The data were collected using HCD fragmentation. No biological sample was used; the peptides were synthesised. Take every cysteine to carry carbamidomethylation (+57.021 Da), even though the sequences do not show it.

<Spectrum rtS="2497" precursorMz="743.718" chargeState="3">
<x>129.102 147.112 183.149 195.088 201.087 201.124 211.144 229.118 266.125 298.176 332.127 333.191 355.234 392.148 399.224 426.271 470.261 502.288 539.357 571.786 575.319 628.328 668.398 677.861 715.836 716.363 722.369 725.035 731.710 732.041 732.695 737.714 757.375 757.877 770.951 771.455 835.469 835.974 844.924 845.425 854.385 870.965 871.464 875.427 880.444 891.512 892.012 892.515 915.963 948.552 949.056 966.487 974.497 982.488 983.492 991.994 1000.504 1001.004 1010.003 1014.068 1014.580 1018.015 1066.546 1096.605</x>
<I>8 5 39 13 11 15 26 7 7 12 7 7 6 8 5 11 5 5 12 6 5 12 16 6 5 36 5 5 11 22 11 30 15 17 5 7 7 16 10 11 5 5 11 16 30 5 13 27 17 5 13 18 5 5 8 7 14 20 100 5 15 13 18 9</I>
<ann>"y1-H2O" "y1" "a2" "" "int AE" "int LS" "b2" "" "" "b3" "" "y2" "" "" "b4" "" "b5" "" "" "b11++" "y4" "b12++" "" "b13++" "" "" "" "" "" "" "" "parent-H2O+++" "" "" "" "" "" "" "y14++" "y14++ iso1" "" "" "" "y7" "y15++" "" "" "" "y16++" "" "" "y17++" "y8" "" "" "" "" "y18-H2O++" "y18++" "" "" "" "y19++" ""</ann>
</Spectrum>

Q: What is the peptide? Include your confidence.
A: PLSTAAAERMNLVGQDEIWK (prob. 0.99)

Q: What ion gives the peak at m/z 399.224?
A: You are looking at b4 at m/z 399.224, which corresponds to the first 4 residues (PLST), charge 1+.

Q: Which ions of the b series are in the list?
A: b2, b3, b4, b5, b11, b12 and b13.

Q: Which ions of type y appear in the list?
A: y1, y2, y4, y7, y8, y14, y15, y16, y17, y18 and y19.

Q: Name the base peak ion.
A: Peak at m/z 1010.003, assigned y18++: the last 18 residues (STAAAERMNLVGQDEIWK), charge 2+.